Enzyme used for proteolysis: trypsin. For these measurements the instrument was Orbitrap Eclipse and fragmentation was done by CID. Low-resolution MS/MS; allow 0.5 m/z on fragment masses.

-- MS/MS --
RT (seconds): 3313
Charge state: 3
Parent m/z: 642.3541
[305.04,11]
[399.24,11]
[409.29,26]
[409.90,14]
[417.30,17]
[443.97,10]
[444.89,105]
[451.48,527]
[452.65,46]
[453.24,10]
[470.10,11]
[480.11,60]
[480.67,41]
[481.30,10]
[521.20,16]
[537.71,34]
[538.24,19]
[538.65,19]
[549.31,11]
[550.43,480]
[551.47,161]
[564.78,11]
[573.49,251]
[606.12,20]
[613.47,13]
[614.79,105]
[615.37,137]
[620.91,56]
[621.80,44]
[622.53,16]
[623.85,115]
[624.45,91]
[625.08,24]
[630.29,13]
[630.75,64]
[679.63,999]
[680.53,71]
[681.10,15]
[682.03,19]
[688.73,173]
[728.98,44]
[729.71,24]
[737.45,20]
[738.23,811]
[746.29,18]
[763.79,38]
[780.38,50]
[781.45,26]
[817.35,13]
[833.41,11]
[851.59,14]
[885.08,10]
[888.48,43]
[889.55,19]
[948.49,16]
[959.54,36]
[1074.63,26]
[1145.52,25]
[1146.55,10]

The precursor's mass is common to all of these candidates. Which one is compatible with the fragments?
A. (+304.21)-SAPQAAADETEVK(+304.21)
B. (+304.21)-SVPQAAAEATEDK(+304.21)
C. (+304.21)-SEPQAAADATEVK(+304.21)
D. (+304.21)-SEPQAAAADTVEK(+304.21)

C fits best.

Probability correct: 99%
Marked peaks:
b6++: 444.89
y1: 451.48
y1 M+1: 452.65
b8++: 537.71
y2: 550.43
y2 M+1: 551.47
b9++: 573.49
b10-H2O++: 614.79
b10++: 623.85
y3: 679.63
y3 M+1: 680.53
b11++: 688.73
b12-H2O++: 728.98
b12++: 738.23
y4: 780.38
y4 M+1: 781.45
b6: 888.48
b6 M+1: 889.55
b7: 959.54
b8: 1074.63
b9: 1145.52
b9 M+1: 1146.55